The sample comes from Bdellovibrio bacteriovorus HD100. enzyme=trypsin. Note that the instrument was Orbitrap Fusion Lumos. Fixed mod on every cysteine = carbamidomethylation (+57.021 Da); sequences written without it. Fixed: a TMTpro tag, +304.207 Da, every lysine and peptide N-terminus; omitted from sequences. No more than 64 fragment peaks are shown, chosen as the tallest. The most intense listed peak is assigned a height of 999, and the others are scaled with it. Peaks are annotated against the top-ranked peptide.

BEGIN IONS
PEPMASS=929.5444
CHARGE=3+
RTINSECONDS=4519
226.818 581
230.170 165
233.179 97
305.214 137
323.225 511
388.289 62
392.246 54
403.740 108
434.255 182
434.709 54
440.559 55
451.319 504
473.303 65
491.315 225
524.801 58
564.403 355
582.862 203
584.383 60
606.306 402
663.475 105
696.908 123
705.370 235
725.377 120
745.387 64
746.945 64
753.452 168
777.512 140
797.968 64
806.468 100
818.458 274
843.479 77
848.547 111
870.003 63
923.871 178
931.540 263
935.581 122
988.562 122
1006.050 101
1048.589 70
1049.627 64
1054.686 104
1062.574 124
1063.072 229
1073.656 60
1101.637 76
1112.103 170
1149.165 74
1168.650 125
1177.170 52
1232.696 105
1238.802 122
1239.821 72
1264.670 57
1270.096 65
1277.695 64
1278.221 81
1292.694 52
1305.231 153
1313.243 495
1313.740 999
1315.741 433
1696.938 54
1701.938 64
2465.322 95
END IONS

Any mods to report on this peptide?
Modifications to report: none.

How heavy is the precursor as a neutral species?
Subtract 1.00728 from the m/z and multiply the result by 3: 2785.611 Da.

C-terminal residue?
It is lysine (K).

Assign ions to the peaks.
451.32 y1
1054.69 y4
584.38 y5^2
1238.80 y6
870.00 y11^2
392.25 b1
491.32 b2
806.47 b5
1048.59 b7
1264.67 b9
1168.65 b17^2
473.30 b2-H2O
923.87 precursor-NH3^3
305.21 cleaved tag

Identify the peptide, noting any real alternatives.
- SVPFALESENAVALNGKK, 99%

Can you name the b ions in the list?
b1, b2, b5, b7, b9 and b17.

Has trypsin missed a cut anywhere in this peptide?
After K17; 1 in total.

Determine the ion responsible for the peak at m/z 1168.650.
The m/z 1168.650 peak is b17^2, meaning the first 17 residues (SVPFALESENAVALNGK), charge 2+.